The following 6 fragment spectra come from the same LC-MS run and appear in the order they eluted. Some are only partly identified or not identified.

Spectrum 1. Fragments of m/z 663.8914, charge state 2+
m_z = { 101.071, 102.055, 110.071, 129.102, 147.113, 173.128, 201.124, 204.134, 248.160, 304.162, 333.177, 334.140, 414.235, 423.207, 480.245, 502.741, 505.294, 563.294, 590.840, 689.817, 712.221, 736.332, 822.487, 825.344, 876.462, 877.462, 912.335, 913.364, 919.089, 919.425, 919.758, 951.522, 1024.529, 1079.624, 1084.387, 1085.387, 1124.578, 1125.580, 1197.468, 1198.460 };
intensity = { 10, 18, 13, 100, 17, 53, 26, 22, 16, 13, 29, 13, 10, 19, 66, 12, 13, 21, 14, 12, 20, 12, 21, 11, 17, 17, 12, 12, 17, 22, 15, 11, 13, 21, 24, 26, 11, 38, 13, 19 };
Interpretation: IQLRVPDEKTK (fairly high)
Peak annotations: 101.071 [immonium Q]; 102.055 [immonium E]; 129.102 [y1-H2O]; 147.113 [y1]; 248.160 [y2]; 505.294 [y4]; 590.840 [b10++]; 822.487 [b7]; 951.522 [b8]; 1079.624 [b9]

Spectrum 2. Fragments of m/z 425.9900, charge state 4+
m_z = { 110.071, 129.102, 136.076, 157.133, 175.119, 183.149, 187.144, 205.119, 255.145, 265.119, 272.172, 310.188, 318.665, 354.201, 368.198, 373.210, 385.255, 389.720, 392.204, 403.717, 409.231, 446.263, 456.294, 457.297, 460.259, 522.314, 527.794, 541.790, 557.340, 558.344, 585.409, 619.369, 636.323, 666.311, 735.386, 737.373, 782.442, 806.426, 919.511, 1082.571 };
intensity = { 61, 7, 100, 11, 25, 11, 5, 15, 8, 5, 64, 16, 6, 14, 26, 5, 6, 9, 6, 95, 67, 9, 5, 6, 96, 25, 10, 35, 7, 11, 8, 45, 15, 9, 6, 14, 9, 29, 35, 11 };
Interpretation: HVRENVALYPIHPR (high)
Peak annotations: 110.071 [immonium H]; 136.076 [immonium Y]; 175.119 [y1]; 205.119 [y3++]; 255.145 [y2-NH3]; 272.172 [y2]; 310.188 [y5++]; 318.665 [b5++]; 368.198 [b6++]; 392.204 [y3-NH3]; 403.717 [b7++]; 409.231 [y3]; 460.259 [b8++]; 522.314 [y4]; 541.790 [b9++]; 619.369 [y5]; 636.323 [b5]; 735.386 [b6]; 806.426 [b7]; 919.511 [b8]; 1082.571 [b9]

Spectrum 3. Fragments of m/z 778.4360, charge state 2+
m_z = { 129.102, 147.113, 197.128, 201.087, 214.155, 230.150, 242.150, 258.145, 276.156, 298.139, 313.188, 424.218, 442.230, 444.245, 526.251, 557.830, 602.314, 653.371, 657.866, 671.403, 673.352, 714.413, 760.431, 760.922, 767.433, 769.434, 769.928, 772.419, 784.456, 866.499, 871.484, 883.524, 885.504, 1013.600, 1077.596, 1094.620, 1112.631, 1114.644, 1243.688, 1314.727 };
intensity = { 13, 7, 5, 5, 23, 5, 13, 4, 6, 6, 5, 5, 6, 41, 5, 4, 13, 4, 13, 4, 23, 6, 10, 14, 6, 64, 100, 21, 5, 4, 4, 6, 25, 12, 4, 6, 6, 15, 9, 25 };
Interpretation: QIAETKLVAGTPAEK (high)
Peak annotations: 129.102 [y1-H2O]; 147.113 [y1]; 201.087 [AE internal]; 214.155 [a2]; 230.150 [TK internal]; 242.150 [b2]; 258.145 [y2-H2O]; 276.156 [y2]; 298.139 [PAE internal]; 313.188 [b3]; 424.218 [b4-H2O]; 442.230 [b4]; 444.245 [y4]; 526.251 [b5-NH3]; 557.830 [y11++]; 602.314 [y6]; 657.866 [y13++]; 673.352 [y7]; 714.413 [y14++]; 767.433 [b7-NH3]; 769.434 [precursor-H2O++]; 769.928 [precursor-NH3++]; 772.419 [y8]; 784.456 [b7]; 866.499 [b8-NH3]; 883.524 [b8]; 885.504 [y9]; 1013.600 [y10]; 1094.620 [b11-H2O]; 1112.631 [b11]; 1114.644 [y11]; 1243.688 [y12]; 1314.727 [y13]

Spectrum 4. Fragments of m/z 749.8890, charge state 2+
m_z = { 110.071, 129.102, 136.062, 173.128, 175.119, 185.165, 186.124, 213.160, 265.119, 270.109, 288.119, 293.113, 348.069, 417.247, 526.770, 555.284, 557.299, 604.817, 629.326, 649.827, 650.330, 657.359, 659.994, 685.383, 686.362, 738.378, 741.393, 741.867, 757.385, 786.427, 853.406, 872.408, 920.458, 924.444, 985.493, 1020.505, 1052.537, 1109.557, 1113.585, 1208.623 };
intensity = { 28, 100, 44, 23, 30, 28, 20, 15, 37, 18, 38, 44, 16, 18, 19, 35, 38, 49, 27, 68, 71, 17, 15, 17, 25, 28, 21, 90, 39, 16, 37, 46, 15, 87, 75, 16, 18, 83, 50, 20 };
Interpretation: SIPGTQETPYIHR (fairly high)
Peak annotations: 110.071 [immonium H]; 173.128 [a2]; 175.119 [y1]; 649.827 [y11++]; 650.330 [y11++ isotope]; 685.383 [y5]; 786.427 [y6]
Apparently also in the isolation window: EYVGKADFETVSR (2+, m/z 750.87): 293.113 [b2]; 738.378 [y6]; 853.406 [y7]; 924.444 [y8]; 1052.537 [y9]; 1109.557 [y10]; 1208.623 [y11]

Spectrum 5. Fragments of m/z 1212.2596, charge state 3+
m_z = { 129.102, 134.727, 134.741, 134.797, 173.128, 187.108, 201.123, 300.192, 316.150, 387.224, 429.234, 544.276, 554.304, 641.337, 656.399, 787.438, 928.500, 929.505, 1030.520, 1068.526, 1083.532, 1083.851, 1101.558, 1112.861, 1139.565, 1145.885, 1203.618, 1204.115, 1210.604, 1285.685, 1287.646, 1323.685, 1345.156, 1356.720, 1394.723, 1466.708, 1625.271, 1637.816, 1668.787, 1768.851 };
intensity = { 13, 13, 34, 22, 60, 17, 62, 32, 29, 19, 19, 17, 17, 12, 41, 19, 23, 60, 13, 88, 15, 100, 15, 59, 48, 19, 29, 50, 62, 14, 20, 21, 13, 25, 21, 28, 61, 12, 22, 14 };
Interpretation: SIVSPGYGWDLGELNRMTPEEKKTWTDYYAK (low)
Peak annotations: 129.102 [y1-H2O]; 173.128 [a2]; 201.123 [b2]; 300.192 [b3]; 387.224 [b4]; 544.276 [y4]; 1345.156 [b24++]
Apparently also in the isolation window: TDVLKVMNEAIAAPAQMSPNAPR (2+, m/z 1212.62): 316.150 [b3]; 429.234 [b4]; 554.304 [y5]; 641.337 [y6]; 656.399 [b6]; 787.438 [b7]; 1030.520 [b9]; 1068.526 [y10]; 1101.558 [b10]; 1139.565 [y11]; 1210.604 [y12]; 1285.685 [b12]; 1323.685 [y13]; 1356.720 [b13]; 1394.723 [y14]; 1637.816 [y16]; 1768.851 [y17]

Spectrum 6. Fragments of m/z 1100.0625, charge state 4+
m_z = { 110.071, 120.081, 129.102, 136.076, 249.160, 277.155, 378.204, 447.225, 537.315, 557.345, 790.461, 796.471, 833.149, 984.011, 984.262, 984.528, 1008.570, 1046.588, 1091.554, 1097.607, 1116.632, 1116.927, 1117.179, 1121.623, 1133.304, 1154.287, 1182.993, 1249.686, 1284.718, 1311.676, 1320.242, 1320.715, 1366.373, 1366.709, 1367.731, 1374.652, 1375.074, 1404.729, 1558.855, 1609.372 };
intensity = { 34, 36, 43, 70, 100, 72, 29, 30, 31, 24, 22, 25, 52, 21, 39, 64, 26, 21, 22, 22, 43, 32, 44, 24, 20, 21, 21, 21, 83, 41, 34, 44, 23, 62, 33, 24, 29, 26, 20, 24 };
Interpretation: LYTSPEDMLMTYEALAPLGKFMLAATFGNVHGVYKPGHVK (low)
Peak annotations: 110.071 [immonium H]; 120.081 [immonium F]; 129.102 [y1-H2O]; 136.076 [immonium Y]; 249.160 [a2]; 277.155 [b2]; 378.204 [b3]; 447.225 [b4-H2O]; 537.315 [y5]; 1121.623 [y10]; 1154.287 [y32+++]; 1284.718 [y24++]; 1311.676 [y36+++]; 1320.242 [y25++]

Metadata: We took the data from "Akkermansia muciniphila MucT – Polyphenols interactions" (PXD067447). organism=Akkermansia muciniphila ATCC BAA-835. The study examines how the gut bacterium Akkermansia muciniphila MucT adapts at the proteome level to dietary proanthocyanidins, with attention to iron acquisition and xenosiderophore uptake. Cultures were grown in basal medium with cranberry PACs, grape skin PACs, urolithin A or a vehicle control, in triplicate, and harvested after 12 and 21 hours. Experimental condition: strain: MucT (ATCC BAA-835); material: cells; medium: basal medium; treatment: vehicle control; time: 12 h. For digestion, trypsin was used. Recorded with HCD fragmentation (instrument: Orbitrap Exploris 480).